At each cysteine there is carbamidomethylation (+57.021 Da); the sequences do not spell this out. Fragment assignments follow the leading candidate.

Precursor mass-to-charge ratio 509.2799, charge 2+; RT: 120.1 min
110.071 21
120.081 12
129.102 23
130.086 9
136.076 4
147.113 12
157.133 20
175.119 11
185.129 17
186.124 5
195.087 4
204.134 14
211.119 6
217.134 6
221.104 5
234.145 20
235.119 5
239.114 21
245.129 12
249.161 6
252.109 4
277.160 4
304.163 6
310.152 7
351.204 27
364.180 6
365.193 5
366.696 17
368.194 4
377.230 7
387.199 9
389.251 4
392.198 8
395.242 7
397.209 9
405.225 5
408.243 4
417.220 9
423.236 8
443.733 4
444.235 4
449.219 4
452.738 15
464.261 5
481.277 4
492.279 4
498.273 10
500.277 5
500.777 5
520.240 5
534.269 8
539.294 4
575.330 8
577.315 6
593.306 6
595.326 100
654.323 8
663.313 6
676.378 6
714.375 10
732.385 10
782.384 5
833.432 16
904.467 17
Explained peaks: y1 +K at 147.113, y2 +G at 204.134, y3 +F at 351.204, y4 +F at 498.273, y5 +P at 595.326, y6 +H at 732.385, y6++ at 366.696, y7 +T at 833.432, y7++ at 417.220, y8 +A at 904.467, y8++ at 452.738, b2 +IA at 185.129, b4 +TH at 423.236, y1-H2O at 129.102, y1-NH3 at 130.086, y2-H2O at 186.124, y8-H2O++ at 443.733, b4-H2O at 405.225, a2 at 157.133, a4 at 395.242, parent-H2O++ at 500.277, int. TH-CO at 211.119, int. PF-CO at 217.134, int. TH-H2O at 221.104, int. HP at 235.119, int. TH at 239.114, int. PF at 245.129, int. ATH at 310.152, int. PFF at 392.198, int. PFFG at 449.219, immonium H at 110.071, immonium F at 120.081, y8-H2O++ iso1 at 444.235, parent-H2O++ iso1 at 500.777
Peptide: IATHPFFGK [99%]
Chemical formula: C50H72N12O11
Mass error: +0.9 ppm
Share of listed intensity explained: 71%
Bonds covered: 8 of 8
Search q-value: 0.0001
Observed mass: 1016.545 Da
Order not fixed by the main ion series: none

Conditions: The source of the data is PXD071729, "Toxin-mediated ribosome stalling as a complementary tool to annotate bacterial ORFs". The sample was prepared from Mycobacterium tuberculosis H37Rv. The digesting enzyme was trypsin. Instrument for these spectra: Orbitrap Eclipse.